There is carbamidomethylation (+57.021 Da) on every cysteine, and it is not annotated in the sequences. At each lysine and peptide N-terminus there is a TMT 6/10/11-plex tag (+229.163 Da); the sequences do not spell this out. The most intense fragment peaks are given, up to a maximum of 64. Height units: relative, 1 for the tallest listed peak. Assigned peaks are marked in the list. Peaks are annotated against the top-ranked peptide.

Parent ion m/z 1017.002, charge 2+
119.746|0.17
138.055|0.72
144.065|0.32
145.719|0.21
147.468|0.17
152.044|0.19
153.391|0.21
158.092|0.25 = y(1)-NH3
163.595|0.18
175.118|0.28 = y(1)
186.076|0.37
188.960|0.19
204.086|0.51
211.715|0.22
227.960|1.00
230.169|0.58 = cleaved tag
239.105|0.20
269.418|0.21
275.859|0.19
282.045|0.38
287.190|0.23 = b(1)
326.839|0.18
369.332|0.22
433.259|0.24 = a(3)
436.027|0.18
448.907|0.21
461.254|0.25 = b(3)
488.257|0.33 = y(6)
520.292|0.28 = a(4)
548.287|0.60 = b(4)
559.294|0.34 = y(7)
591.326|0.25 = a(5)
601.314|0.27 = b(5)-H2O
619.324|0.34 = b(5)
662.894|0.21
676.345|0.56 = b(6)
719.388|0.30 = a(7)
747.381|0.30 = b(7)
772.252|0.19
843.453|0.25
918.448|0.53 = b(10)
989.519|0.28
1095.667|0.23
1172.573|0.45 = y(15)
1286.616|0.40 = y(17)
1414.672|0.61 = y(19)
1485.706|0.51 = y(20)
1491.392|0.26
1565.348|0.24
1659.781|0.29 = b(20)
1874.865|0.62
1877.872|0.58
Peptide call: GSSSAGAGGGVGGANASAGGAGAR
Estimated confidence: 0.99
Modified residues: only the fixed ones
Elemental formula: C76[13C]4H134N29[15N]O32
Monoisotopic mass: 2031.9885 Da
Matched intensity: 47%
Backbone bonds with an ion: 12 of 23
From protein: Homeotic protein female sterile (fs(1)h, P13709)
Protein's organism: Drosophila melanogaster
Order not shown by the fragments: V11-S17, A21-A23

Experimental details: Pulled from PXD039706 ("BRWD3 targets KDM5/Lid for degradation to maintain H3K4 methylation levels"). Taxonomy: Drosophila melanogaster. The protease used was trypsin. The instrument was Orbitrap Fusion, and the fragmentation method was HCD.